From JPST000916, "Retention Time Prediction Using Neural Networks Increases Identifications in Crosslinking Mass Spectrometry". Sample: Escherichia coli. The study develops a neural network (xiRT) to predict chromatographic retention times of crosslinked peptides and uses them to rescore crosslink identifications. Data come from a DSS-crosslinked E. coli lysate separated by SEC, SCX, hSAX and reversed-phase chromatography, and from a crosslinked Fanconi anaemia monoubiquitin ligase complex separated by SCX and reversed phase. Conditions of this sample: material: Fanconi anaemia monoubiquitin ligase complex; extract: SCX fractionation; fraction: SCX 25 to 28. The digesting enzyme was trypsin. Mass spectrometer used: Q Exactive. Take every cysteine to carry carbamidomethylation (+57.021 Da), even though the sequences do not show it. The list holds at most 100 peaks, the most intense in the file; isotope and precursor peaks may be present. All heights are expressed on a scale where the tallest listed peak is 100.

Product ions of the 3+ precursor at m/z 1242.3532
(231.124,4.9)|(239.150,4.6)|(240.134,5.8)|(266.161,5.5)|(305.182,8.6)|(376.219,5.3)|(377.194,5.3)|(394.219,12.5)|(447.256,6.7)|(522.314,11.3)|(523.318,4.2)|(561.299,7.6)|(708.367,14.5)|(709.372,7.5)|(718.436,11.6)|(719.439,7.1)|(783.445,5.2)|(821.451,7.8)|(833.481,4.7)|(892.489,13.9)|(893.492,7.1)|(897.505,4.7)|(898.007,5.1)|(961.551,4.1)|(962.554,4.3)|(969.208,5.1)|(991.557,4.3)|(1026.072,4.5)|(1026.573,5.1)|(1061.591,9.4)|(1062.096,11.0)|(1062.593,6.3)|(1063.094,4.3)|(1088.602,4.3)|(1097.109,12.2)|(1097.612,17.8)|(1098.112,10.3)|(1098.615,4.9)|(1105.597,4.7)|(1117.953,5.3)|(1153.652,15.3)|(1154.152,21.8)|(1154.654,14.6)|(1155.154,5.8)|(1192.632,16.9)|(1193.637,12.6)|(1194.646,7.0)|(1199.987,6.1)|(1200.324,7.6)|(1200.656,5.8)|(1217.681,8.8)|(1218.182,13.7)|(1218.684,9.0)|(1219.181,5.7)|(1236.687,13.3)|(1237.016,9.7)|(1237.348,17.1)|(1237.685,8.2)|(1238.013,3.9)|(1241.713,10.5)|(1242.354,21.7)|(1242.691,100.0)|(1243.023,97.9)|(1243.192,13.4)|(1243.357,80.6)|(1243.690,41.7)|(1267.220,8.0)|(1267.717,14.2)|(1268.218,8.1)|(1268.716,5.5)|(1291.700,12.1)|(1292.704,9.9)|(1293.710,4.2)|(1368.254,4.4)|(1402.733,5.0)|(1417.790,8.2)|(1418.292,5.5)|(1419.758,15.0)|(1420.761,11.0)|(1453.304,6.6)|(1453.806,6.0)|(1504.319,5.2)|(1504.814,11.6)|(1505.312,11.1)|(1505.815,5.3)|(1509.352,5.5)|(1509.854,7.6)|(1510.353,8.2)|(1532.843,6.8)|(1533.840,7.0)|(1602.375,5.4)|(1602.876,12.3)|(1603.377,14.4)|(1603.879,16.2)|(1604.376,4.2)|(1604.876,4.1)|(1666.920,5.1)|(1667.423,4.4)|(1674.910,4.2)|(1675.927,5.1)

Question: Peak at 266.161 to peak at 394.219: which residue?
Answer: The gap amounts to 128.058; the matching residue is glutamine (Q) at residue mass 128.059.

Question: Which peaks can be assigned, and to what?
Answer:
- 266.161: b2
- 305.182: y3
- 376.219: y4
- 377.194: b3-17
- 394.219: b3
- 447.256: y5
- 522.314: b4
- 523.318: b4 M+1
- 561.299: y6
- 708.367: y7
- 709.372: y7 M+1
- 718.436: b6
- 719.439: b6 M+1
- 783.445: b15^2
- 821.451: y8
- 892.489: y9
- 893.492: y9 M+1
- 897.505: b17^2
- 898.007: b17^2 M+1
- 961.551: b18^2
- 991.557: y10
- 1026.072: b19^2
- 1026.573: b19^2 M+1
- 1061.591: b20^2
- 1062.096: b20^2 M+1
- 1062.593: b20^2 M+2
- 1063.094: b20^2 M+3
- 1088.602: b21-17^2
- 1097.109: b21^2
- 1097.612: b21^2 M+1
- 1098.112: b21^2 M+2
- 1098.615: b21^2 M+3
- 1105.597: y11
- 1153.652: b22^2
- 1154.152: b22^2 M+1
- 1154.654: b22^2 M+2
- 1155.154: b22^2 M+3
- 1192.632: y12
- 1193.637: y12 M+1
- 1194.646: y12 M+2
- 1217.681: b23^2
- 1218.182: b23^2 M+1
- 1218.684: b23^2 M+2
- 1219.181: b23^2 M+3
- 1236.687: precursor-17^3
- 1237.016: precursor-17^3 M+1
- 1237.348: precursor-17^3 M+2
- 1237.685: precursor-17^3 M+3
- 1242.354: precursor^3
- 1267.220: b24^2
- 1267.717: b24^2 M+1
- 1268.218: b24^2 M+2
- 1268.716: b24^2 M+3
- 1291.700: y13
- 1292.704: y13 M+1
- 1293.710: y13 M+2
- 1402.733: y14-17
- 1419.758: y14
- 1420.761: y14 M+1
- 1504.319: y30^2
- 1504.814: y30^2 M+1
- 1505.312: y30^2 M+2
- 1505.815: y30^2 M+3
- 1509.352: b29^2
- 1509.854: b29^2 M+1
- 1510.353: b29^2 M+2
- 1532.843: y15
- 1533.840: y15 M+1
- 1602.375: y32^2
- 1602.876: y32^2 M+1
- 1603.377: y32^2 M+2
- 1603.879: y32^2 M+3
- 1674.910: y17
- 1675.927: y17 M+1

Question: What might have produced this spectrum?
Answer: KHQKPVPALNQPGGIVEKEAAIQVSNVAIFNAATGK (confidence 0.99)

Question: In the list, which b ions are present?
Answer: b2, b3, b4, b6, b15, b17, b18, b19, b20, b21, b22, b23, b24 and b29.

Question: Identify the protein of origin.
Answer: Large ribosomal subunit protein uL24 (rplX, P60625), residues 44 to 79.

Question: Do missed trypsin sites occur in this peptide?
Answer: 2, namely after K1 and K18.